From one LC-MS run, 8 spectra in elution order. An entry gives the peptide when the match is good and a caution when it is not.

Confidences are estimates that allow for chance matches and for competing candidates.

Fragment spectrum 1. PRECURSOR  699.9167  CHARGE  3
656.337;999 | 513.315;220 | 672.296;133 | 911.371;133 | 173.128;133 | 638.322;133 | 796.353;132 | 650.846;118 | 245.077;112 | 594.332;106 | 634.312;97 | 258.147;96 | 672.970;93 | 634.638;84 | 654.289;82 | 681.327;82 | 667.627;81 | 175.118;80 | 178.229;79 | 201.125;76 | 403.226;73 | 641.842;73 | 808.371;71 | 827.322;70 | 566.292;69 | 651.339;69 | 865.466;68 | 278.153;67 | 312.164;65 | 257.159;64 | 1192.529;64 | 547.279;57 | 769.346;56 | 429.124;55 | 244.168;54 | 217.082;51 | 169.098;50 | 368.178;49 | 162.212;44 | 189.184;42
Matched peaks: 911.371 y7, 173.128 a2, 796.353 y6, 258.147 y2-NH3, 681.327 y5, 201.125 b2, 403.226 y3, 566.292 y4, 257.159 y2-H2O
Putative IDs:
  SLDSDES[Phospho]EDEDDDYQQK - low
  SLDS[Phospho]DESEDEDDDYQQK - very low
Too few site-determining ions to place the modification firmly.

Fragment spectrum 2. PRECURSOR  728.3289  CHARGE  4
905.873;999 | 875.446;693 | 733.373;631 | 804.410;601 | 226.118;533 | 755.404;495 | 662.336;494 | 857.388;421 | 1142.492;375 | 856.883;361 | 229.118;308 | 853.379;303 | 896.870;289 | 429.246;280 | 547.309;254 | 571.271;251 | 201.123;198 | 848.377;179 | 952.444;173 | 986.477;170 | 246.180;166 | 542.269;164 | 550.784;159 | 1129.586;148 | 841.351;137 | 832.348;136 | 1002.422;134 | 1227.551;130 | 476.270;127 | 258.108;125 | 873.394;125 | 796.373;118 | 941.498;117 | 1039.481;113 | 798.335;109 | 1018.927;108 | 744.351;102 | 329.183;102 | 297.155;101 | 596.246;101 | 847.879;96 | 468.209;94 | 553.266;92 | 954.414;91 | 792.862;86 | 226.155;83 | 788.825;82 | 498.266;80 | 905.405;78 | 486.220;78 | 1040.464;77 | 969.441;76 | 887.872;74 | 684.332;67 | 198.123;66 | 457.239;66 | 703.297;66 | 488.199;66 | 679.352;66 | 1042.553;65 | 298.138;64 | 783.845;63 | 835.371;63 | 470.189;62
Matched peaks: 905.873 b17(2+), 875.446 y9, 733.373 y7, 804.410 y8, 226.118 int(PQ), 662.336 y6, 857.388 b17-H3PO4(2+) M+1, 1142.492 b12-H3PO4, 856.883 b17-H3PO4(2+), 229.118 int(EV), 896.870 b17-H2O(2+), 429.246 a5, 547.309 y5, 571.271 int(PKESE), 201.123 int(EV-CO), 986.477 y10-NH3, 246.180 y2, 542.269 y11-NH3(2+), 550.784 y11(2+), 841.351 b16(2+), 832.348 b16-H2O(2+), 476.270 y4, 258.108 int(AEG), 873.394 b9, 744.351 b8, 329.183 b3, 297.155 int(PQA), 226.155 int(PK), 788.825 b15-H2O(2+), 905.405 b18-H3PO4(2+), 969.441 b19-H3PO4(2+), 684.332 b14-H3PO4(2+), 198.123 int(PQ-CO), 457.239 b5
Putative IDs:
  KAEGAGTEEEGT[Phospho]PKESEPQAAADATEVK - fairly high

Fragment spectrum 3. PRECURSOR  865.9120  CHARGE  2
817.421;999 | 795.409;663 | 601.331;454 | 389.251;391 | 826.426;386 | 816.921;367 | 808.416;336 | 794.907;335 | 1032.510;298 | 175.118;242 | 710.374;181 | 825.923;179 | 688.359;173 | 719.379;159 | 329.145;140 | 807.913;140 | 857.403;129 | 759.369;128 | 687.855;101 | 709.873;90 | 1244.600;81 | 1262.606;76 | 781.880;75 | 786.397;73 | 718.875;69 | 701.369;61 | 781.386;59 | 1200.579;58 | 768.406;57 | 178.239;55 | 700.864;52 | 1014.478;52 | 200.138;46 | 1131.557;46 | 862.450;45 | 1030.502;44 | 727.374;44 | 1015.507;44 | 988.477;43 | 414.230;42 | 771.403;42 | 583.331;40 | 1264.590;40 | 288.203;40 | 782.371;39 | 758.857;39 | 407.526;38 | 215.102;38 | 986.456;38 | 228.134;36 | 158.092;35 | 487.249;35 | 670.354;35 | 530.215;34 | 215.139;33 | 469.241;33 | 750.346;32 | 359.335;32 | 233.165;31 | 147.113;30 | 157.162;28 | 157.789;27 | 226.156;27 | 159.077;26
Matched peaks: 601.331 y5, 389.251 y3, 816.921 precursor-H3PO4(2+), 1032.510 b9-H3PO4, 175.118 y1, 329.145 b3, 857.403 precursor-NH3(2+), 709.873 y12-H3PO4(2+), 1244.600 b11-H3PO4, 862.450 b7, 771.403 y7-H3PO4, 288.203 y2, 758.857 y12(2+), 215.102 b2, 158.092 y1-NH3, 487.249 y4-NH3, 670.354 y6-H3PO4, 750.346 y12-NH3(2+)
Putative IDs:
  VDNLTYRTS[Phospho]PDTLR - medium
  VDNLTYRT[Phospho]SPDTLR - very low
Too few site-determining ions to place the modification firmly.

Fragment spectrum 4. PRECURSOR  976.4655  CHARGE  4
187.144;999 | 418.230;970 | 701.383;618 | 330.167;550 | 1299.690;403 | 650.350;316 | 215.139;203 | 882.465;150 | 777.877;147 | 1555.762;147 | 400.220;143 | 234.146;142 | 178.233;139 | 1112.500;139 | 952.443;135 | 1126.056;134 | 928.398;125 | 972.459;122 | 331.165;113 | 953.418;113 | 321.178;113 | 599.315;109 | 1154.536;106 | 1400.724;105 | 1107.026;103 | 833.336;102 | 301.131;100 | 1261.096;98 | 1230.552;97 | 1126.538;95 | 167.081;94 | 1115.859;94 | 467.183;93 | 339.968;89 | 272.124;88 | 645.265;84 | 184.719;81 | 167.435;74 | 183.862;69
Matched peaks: 187.144 a2, 418.230 y4, 701.383 y7, 330.167 b3, 1299.690 y13, 650.350 y13(2+), 215.139 b2, 777.877 b16-H3PO4(2+), 400.220 y4-H2O, 234.146 y2, 1126.056 y22(2+), 321.178 y3, 599.315 int(PQSSAK), 1400.724 y14, 301.131 int(HY), 272.124 int(PSS)
Putative IDs:
  TIDLGAAAHYTGDKAS[Phospho]PDQNASTHTPQSSAKPSVPSSK - low
  TIDLGAAAHYT[Phospho]GDKASPDQNASTHTPQSSAKPSVPSSK - very low
Too few site-determining ions to place the modification firmly.

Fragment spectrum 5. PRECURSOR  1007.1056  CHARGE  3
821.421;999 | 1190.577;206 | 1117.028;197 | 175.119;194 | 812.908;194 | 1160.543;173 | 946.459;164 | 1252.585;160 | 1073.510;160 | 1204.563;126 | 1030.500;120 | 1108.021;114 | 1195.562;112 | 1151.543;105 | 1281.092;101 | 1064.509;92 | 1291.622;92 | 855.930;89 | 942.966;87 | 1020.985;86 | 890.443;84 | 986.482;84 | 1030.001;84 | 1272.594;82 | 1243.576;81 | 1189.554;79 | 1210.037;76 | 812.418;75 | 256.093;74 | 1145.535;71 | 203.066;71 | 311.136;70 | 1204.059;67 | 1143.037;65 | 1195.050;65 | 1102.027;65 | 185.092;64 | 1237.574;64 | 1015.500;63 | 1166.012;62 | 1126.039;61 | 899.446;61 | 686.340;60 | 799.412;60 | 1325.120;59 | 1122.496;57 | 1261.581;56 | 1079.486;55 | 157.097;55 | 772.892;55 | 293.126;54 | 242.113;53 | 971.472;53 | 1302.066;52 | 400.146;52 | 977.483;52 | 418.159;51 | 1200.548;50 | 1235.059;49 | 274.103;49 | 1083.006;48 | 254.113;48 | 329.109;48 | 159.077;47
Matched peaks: 821.421 y13(2+), 1190.577 y9, 1117.028 y20-H3PO4(2+), 175.119 y1, 812.908 y13-NH3(2+), 1160.543 y21-H3PO4(2+), 946.459 y7, 1252.585 y23-H3PO4(2+), 1073.510 y19-H3PO4(2+), 1204.563 y22-H3PO4(2+) M+1, 1030.500 y18-H3PO4(2+) M+1, 1281.092 y24-H3PO4(2+), 1291.622 y10, 855.930 y14-H3PO4(2+), 942.966 y16-H3PO4(2+), 986.482 y17-H3PO4(2+), 1030.001 y18-H3PO4(2+), 812.418 y13-H2O(2+), 256.093 b3-H2O, 203.066 int(SD), 1204.059 y22-H3PO4(2+), 185.092 int(PS), 1166.012 y20(2+), 899.446 y15-H3PO4(2+), 686.340 y5, 1122.496 y19(2+), 157.097 int(PS-CO), 772.892 y12(2+), 242.113 int(SGP), 400.146 b5-H2O, 418.159 b5, 274.103 b3, 159.077 b2
Putative IDs:
  ASDSGPSSSSSSSSS[Phospho]PPRTPFPYITC[Carbamidomethyl]HR - high

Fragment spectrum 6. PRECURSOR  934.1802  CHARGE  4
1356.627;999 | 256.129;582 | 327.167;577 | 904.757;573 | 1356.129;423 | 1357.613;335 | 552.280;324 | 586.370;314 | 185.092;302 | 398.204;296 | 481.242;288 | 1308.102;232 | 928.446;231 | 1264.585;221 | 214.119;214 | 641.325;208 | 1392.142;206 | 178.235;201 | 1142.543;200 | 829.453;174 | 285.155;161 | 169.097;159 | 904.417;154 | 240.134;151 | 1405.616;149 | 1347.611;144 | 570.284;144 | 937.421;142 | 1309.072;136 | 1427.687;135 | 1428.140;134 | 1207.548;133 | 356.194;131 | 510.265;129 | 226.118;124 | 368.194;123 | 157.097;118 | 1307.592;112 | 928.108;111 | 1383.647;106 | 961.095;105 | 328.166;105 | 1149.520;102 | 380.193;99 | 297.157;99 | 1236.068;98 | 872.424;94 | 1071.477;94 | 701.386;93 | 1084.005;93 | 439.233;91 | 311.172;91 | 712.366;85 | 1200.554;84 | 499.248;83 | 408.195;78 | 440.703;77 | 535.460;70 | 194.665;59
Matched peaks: 1356.627 y26-H3PO4(2+) M+1, 256.129 b3, 327.167 b4, 1356.129 y26-H3PO4(2+), 552.280 b7-H2O, 586.370 y5, 185.092 b2, 398.204 b5, 481.242 b6-H2O, 1308.102 y25-H3PO4(2+) M+1, 214.119 int(AAA), 641.325 b8, 1142.543 y10-H3PO4, 829.453 y7, 285.155 int(AAAA), 169.097 int(AP), 240.134 int(AAP), 1347.611 y25-H2O(2+), 570.284 b7, 1207.548 y37(3+), 157.097 a2, 1307.592 y25-H3PO4(2+), 1149.520 b36(3+), 380.193 b5-H2O, 701.386 y6, 311.172 int(AAAP), 712.366 b9, 499.248 b6
Putative IDs:
  [Acetyl]-AAAAATAAAAAAPSGGGGGGEEERLEEKS[Phospho]EDQDLQGLR - medium
  [Acetyl]-AAAAATAAAAAAPS[Phospho]GGGGGGEEERLEEKSEDQDLQGLR - very low
Too few site-determining ions to place the modification firmly.

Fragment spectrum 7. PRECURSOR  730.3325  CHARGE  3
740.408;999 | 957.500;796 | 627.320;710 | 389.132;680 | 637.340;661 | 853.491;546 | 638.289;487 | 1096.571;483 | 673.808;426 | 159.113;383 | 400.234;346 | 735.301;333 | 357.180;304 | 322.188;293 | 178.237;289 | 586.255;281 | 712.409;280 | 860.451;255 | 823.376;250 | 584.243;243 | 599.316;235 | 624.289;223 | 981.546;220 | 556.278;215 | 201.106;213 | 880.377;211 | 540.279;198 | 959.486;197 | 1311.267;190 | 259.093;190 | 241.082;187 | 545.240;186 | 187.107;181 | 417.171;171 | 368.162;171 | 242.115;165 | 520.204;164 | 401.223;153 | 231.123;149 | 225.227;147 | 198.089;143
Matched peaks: 740.408 b7, 627.320 b6, 853.491 b8, 1096.571 b10, 712.409 a7, 981.546 b9, 556.278 b5, 540.279 b10-NH3(2+), 259.093 y2-H2O
Putative IDs:
  RAEAQALLQDYVSTQS[Phospho]AEE - very low
  RAEAQALLQDYVS[Phospho]TQSAEE - very low
  RAEAQALLQDY[Phospho]VSTQSAEE - very low
  RAEAQALLQDYVST[Phospho]QSAEE - very low
Too few site-determining ions to place the modification firmly.

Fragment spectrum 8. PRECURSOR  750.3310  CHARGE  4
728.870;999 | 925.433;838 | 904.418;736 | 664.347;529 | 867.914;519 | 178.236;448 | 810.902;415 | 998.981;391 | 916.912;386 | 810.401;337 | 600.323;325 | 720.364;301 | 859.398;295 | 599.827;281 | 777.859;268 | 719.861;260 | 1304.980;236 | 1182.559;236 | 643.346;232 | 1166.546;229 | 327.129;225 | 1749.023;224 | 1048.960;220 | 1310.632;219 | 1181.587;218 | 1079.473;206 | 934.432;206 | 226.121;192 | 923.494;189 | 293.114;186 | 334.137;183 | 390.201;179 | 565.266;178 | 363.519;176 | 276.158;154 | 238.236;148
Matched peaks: 728.870 y12-H3PO4(2+), 925.433 y7, 904.418 b9, 664.347 y11-H3PO4(2+), 867.914 y14-H3PO4(2+), 810.902 y13-H3PO4(2+) M+1, 998.981 y16-H3PO4(2+), 916.912 y14(2+), 810.401 y13-H3PO4(2+), 600.323 y10-H3PO4(2+) M+1, 859.398 y13(2+), 599.827 y10-H3PO4(2+), 777.859 y12(2+), 327.129 y5-NH3(2+), 293.114 int(YE), 390.201 y3, 276.158 y2
Putative IDs:
  FKGPGDTSNFDDYEEEEIRVS[Phospho]INEK - fairly high

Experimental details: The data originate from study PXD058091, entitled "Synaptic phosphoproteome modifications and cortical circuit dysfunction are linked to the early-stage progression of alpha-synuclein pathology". The material is from Mus musculus. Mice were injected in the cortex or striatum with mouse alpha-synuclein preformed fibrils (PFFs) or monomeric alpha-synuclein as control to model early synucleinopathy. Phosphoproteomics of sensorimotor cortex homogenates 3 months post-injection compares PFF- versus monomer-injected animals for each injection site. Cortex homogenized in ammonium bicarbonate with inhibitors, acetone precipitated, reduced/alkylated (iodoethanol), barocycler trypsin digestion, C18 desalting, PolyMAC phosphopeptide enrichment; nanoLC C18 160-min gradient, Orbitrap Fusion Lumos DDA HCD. Conditions of this sample: strain: C57; material: sensorimotor cortex homogenate; treatment: alpha-synuclein preformed fibrils; time: 3 months post-injection; extract: phosphopeptide enrichment (PolyMAC). Proteolysis was carried out with trypsin. Fragmentation: HCD; instrument: Orbitrap Fusion Lumos.